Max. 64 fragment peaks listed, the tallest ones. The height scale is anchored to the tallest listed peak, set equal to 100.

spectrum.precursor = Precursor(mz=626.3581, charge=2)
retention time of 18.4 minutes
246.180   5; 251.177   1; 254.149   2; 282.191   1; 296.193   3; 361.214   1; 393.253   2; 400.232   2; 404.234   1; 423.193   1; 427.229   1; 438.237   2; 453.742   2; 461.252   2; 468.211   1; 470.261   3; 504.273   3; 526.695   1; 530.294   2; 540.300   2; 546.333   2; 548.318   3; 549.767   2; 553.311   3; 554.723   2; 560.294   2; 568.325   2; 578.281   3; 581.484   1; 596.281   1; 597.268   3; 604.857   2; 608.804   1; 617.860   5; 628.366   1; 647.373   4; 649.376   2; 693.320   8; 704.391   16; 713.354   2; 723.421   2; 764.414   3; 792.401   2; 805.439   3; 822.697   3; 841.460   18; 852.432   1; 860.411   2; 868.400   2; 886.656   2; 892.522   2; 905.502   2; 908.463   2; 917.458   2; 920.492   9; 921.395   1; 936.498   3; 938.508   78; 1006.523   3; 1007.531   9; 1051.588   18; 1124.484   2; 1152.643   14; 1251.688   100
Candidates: {"VTLPHGTGKDVK": 0.99}
Theoretical neutral mass: 1250.6983 Da; Explained intensity: 47%; Backbone bonds with an ion: 10 of 11; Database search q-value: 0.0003; Termini: one end was not made by the enzyme
What each peak is:
mz,ion
938.508,y9
1051.588,y10
841.460,y8
704.391,y7
1152.643,y11
920.492,y9-H2O
246.180,y2
647.373,y6
1006.523,b10
548.318,b5
553.311,b11++
296.193,b3-H2O
546.333,y5
461.252,y9-NH3++
393.253,b4-H2O
361.214,y3

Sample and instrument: The sample originates from Flavobacterium johnsoniae. The digest was prepared with trypsin. The mass spectrometer used for acquisition was timsTOF Pro.